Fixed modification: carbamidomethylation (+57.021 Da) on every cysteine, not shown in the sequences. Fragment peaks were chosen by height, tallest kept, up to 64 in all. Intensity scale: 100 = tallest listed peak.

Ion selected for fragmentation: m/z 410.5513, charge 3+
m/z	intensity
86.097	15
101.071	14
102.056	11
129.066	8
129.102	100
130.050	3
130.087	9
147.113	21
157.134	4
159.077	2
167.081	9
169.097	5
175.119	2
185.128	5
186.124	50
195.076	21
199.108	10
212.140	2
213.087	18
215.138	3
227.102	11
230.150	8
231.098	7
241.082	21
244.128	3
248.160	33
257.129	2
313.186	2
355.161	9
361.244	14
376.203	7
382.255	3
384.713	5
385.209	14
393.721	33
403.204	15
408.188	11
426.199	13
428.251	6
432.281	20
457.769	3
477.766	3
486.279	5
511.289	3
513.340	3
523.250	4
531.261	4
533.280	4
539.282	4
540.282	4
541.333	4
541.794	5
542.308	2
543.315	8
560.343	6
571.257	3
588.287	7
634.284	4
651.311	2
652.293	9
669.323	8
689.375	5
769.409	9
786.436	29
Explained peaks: 147.113 y(1) | 248.160 y(2) | 361.244 y(3) | 432.281 y(4) | 560.343 y(5) | 786.436 y(7) | 393.721 y(7)++ | 457.769 y(8)++ | 486.279 y(9)++ | 129.102 y(1)-H2O | 130.087 y(1)-NH3 | 230.150 y(2)-H2O | 543.315 y(5)-NH3 | 769.409 y(7)-NH3 | 384.713 y(7)-H2O++ | 385.209 y(7)-NH3++ | 477.766 y(9)-NH3++ | 541.794 y(10)-H2O++ | 241.082 b(2)-H2O | 426.199 b(4)-H2O | 523.250 b(5)-H2O | 652.293 b(6)-H2O | 102.056 a(1) | 231.098 a(2) | 157.134 AI-CO internal | 185.128 AI internal | 186.124 GK internal | 199.108 PE-CO internal | 215.138 IT internal | 227.102 PE internal | 313.186 QAI internal | 355.161 PEQ internal | 539.282 PEQAI internal | 86.097 imm L/I | 101.071 imm Q
Interpretation: EEGKPEQAITK
Match confidence: high
Molecular formula: C52H88N14O20
Precursor error: +1.7 ppm
Intensity explained: 75%
Bond coverage: 8 of 10
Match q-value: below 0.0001
Species: Frankia alni

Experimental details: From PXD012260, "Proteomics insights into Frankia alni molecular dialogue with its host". Taxonomy: Frankia alni ACN14a. Experimental condition: strain: ACN14a. Proteins were proteolysed with trypsin. For these measurements the instrument was Q Exactive.